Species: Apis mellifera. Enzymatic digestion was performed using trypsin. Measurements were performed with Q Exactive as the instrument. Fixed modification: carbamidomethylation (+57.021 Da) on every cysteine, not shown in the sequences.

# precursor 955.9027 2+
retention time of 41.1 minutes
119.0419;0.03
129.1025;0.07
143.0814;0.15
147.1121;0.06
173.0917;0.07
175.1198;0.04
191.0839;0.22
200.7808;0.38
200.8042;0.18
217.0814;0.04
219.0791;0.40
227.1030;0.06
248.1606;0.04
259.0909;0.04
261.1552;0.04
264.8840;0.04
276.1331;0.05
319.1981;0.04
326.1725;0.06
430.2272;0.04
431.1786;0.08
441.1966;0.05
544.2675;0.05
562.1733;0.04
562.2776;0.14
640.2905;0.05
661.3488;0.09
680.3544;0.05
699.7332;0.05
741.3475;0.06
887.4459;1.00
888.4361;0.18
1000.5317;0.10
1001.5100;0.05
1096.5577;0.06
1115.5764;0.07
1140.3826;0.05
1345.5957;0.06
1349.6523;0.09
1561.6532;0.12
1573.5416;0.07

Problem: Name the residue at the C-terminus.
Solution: Lysine [K].

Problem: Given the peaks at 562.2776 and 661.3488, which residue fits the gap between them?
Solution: The gap is 99.0712, which matches valine (V), residue mass 99.0684.

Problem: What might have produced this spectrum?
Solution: SMMSEDDDLPEVDQATK
Confidence: firm, 99%

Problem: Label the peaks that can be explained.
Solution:
m/z 887.4459: y8
m/z 219.0791: b2
m/z 191.0839: a2
m/z 562.2776: y5
m/z 1000.5317: y9
m/z 661.3488: y6
m/z 129.1025: y1-H2O
m/z 173.0917: internal AT
m/z 1345.5957: y12
m/z 147.1121: y1
m/z 227.1030: internal PE
m/z 326.1725: internal DLP
m/z 544.2675: y5-H2O
m/z 441.1966: internal DDLP
m/z 640.2905: internal PEVDQA
m/z 430.2272: y4-NH3
m/z 248.1606: y2
m/z 217.0814: internal SE
m/z 319.1981: y3